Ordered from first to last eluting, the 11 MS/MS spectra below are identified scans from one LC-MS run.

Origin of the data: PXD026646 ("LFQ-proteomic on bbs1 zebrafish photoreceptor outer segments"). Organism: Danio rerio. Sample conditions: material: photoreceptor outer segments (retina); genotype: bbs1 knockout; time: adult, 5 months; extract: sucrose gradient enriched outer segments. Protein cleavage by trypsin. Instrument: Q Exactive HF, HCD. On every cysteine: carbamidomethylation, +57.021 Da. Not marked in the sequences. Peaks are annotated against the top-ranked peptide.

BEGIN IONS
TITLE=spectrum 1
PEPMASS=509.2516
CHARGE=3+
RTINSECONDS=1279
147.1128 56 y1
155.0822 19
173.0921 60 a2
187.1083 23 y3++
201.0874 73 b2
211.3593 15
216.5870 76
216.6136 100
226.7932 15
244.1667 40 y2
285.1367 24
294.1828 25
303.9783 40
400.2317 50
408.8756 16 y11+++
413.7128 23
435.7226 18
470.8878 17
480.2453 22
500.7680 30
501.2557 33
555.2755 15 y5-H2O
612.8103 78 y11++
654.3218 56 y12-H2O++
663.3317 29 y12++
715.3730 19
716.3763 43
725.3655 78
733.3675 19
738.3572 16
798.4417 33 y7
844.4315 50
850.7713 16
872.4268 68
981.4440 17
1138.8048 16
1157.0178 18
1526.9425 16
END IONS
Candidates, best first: {"AETPAEEPKAEEPK": "90%"}

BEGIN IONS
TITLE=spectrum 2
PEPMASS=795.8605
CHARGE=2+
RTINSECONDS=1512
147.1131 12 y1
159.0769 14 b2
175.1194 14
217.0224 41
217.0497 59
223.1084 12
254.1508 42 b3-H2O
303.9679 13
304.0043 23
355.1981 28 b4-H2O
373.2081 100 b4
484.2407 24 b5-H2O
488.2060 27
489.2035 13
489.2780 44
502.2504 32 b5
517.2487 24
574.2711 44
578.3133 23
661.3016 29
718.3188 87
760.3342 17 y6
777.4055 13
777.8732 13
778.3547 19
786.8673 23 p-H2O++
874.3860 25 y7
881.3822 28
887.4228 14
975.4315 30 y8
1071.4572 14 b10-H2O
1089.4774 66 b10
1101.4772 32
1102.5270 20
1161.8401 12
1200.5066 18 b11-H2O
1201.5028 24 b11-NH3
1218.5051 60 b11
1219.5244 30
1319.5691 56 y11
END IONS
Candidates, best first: {"ASLTENTNEEEPEK": "99%"}

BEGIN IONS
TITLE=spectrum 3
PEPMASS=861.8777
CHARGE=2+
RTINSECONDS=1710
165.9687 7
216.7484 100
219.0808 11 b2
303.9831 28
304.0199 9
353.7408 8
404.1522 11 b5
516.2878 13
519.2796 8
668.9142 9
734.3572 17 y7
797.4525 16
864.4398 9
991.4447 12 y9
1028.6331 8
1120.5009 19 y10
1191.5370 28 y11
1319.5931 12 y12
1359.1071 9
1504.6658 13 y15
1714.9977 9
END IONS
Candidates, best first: {"M(+15.99)AGGAQAEQEGGTGTWR": "90%"}

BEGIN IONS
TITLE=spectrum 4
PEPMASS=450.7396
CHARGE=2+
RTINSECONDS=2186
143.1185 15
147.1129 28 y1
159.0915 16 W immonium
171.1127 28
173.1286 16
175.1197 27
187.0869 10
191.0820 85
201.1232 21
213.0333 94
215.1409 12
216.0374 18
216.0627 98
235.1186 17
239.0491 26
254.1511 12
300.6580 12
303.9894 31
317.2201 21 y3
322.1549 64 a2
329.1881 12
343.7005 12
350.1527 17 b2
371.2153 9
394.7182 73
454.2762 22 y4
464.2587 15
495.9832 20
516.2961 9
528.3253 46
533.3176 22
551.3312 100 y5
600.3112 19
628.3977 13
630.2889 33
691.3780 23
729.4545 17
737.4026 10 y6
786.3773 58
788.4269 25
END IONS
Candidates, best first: {"YWPHGLK": "99%"}

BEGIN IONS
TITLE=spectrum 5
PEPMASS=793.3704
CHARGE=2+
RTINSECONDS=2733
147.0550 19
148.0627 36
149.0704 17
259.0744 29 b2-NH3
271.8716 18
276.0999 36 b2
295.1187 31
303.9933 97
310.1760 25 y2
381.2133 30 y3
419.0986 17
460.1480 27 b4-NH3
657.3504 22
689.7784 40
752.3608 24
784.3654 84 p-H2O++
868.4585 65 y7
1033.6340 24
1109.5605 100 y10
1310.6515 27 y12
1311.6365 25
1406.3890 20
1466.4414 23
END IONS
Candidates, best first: {"QM(+15.99)SNPGSPYNLAYK": "90%"}

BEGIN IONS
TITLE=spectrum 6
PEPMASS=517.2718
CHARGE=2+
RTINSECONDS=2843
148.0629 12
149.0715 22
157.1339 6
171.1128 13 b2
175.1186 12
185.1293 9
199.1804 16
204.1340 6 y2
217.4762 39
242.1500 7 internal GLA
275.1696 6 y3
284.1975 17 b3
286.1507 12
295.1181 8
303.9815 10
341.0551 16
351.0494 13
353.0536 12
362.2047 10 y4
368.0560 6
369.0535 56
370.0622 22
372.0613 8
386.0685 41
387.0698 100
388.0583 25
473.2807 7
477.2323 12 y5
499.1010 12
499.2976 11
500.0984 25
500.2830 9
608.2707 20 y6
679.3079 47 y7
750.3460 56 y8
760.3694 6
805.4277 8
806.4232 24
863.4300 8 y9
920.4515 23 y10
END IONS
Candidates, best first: {"LGLAAMDSAGK": "99%"}

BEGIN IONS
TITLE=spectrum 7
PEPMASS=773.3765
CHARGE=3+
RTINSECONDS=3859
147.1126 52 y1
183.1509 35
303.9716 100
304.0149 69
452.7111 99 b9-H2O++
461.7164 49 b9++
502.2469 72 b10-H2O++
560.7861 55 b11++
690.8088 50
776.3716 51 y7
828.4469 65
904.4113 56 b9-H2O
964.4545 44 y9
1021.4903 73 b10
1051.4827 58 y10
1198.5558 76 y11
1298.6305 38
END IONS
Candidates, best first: {"HADIPESATVVFSTSGETEVNK": "90%"}

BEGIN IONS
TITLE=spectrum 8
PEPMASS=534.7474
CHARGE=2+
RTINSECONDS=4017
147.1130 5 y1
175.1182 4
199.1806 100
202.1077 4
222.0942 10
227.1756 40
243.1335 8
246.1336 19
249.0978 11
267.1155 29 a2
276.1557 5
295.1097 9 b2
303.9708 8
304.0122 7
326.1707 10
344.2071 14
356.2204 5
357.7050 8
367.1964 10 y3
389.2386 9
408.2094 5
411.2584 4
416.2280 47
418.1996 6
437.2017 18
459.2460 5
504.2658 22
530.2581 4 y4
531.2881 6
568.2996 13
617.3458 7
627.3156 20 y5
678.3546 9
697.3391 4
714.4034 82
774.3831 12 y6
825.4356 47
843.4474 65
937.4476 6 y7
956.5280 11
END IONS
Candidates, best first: {"MYFPYYGK": "90%"}
Likely also present: LIEPIDLEK [z=2] - b2 227.1756, y2 276.1557, b3 356.2204, y3 389.2386, y4 504.2658, y6 714.4034, y7 843.4474, y8 956.5280

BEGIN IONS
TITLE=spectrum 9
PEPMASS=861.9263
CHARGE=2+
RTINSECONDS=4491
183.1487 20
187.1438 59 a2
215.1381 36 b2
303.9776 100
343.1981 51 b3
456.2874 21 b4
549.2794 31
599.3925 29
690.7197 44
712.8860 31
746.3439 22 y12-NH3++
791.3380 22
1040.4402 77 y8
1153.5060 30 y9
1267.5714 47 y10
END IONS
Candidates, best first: {"TIQINIIDDEEYEK": "90%"}

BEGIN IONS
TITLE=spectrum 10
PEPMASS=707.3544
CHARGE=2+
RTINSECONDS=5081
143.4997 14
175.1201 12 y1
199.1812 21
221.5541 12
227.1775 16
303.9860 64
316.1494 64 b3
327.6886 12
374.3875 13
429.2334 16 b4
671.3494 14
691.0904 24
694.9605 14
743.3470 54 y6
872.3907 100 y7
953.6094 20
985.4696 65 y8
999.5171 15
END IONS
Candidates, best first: {"SDLLLEGFNSYR": "90%"}

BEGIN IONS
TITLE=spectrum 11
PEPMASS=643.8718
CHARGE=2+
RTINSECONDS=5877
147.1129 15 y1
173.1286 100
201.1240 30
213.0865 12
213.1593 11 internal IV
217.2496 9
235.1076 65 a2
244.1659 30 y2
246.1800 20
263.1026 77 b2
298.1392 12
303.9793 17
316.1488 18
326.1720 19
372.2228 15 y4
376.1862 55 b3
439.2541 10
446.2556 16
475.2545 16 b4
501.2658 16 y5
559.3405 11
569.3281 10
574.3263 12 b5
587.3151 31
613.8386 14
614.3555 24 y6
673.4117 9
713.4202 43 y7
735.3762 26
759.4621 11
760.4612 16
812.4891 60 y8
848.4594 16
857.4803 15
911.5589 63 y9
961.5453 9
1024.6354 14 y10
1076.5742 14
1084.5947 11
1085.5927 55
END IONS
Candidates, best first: {"DFIVVVLEGAPK": "99%"}